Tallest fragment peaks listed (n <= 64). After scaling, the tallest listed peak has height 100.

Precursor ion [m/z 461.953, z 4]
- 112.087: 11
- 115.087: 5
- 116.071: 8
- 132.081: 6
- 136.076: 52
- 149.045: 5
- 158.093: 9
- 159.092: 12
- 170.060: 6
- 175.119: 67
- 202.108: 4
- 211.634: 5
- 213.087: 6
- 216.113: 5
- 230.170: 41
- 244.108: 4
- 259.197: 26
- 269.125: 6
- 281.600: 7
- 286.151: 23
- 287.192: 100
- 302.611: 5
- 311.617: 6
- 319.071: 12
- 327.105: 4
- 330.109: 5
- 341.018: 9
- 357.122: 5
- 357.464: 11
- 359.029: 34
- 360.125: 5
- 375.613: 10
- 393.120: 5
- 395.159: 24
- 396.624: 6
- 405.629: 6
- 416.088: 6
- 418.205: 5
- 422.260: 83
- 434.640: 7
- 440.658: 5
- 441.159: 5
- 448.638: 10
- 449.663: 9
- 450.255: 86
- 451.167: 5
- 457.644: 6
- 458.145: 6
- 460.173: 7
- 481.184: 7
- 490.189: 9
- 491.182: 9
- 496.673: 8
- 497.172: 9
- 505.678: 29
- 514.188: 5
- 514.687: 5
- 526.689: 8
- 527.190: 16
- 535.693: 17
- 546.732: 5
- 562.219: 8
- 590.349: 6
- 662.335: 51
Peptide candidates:
#1 (tmt)-GYPDIGWNPC(cam)GGER, carrying a calcium ion in place of two protons (+37.947 Da) at an undetermined site [40%]
Neutral mass: 1843.783 Da
Annotation: 175.119: y1; 357.122: y6^2+; 535.693: y9^2+; 287.192: b1; 450.255: b2; 662.335: b4; 158.093: y1-NH3; 405.629: y7-NH3^2+; 526.689: y9-H2O^2+; 259.197: a1; 422.260: a2; 213.087: internal PD; 216.113: internal GW-CO; 244.108: internal GW; 112.087: R-NH3 immonium; 136.076: Y immonium; 159.092: W immonium; 230.170: whole tag

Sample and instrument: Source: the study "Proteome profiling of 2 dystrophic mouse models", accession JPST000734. Sample source (organism): Mus musculus. Experimental condition: strain: C57BL/6 background; material: tibialis anterior muscle; health: mixed: healthy and Duchenne muscular dystrophy models; time: 16 weeks of age; multiplexed genotypes: wild type, mdx, mdx52 (3 mice each); fraction: IEF fraction 36. Protein cleavage by trypsin. How were the spectra acquired? On Q Exactive, using HCD.